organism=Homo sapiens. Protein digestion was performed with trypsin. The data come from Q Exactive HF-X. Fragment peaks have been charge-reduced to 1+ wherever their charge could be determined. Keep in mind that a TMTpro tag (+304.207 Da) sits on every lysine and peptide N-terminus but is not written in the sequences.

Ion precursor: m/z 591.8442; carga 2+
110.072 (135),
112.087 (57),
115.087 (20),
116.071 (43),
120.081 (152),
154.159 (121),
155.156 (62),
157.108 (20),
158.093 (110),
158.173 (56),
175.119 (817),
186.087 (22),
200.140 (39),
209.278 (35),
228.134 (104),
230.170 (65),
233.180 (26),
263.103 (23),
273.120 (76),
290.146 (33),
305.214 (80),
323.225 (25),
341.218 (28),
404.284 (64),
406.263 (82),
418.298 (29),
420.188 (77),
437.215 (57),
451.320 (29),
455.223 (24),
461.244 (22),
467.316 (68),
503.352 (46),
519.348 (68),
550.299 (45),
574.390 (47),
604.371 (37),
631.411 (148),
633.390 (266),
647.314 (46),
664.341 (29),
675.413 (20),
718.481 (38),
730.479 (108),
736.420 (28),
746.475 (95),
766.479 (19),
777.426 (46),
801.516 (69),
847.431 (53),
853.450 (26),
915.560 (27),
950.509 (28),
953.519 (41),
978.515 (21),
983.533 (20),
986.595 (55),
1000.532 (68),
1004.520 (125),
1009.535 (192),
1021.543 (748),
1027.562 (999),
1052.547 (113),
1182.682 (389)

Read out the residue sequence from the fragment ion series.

Since the precursor at m/z 591.8442 has charge 2+, its neutral mass is 1181.674 Da.

y ladder as read from the C-terminus, with water plus a proton (19.018) as the base:
y1 175.119: +156.101 = R
y2 290.146: +115.027 = D
y3 437.215: +147.069 = F
y4 550.299: +113.084 = L/I
y5 664.341: +114.042 = N
y6 777.426: +113.085 = L/I
Subtracting the last y ion from MH+: 405.26 = T with the terminal +304.21

With a proton (1.007) as the starting point, the b ladder from the N-terminus reads:
b1 406.263: +405.256 = T with the terminal +304.21
b2 519.348: +113.085 = L/I
b3 633.390: +114.042 = N
b4 746.475: +113.085 = L/I
From the last b ion up to MH+ less water: 418.20 = an unresolved gap

The spectrum is assigned to TLNIFDR, calculated mass 1181.673 Da. The steps do not tell L from I, so the letters chosen there are not shown by the ladders.

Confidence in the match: very strong
Fragment assignments: 175.119 (y1); 1182.682 (precursor); 633.390 (b3); 120.081 (imm(F)); 158.093 (y1-NH3); 746.475 (b4); 406.263 (b1); 305.214 (cleaved tag); 420.188 (y3-NH3); 273.120 (y2-NH3); 519.348 (b2); 112.087 (imm(R-NH3)); 437.215 (y3); 777.426 (y6); 647.314 (y5-NH3); 550.299 (y4); 718.481 (a4); 290.146 (y2); 664.341 (y5); 341.218 (internal LNI); 157.108 (y1-H2O)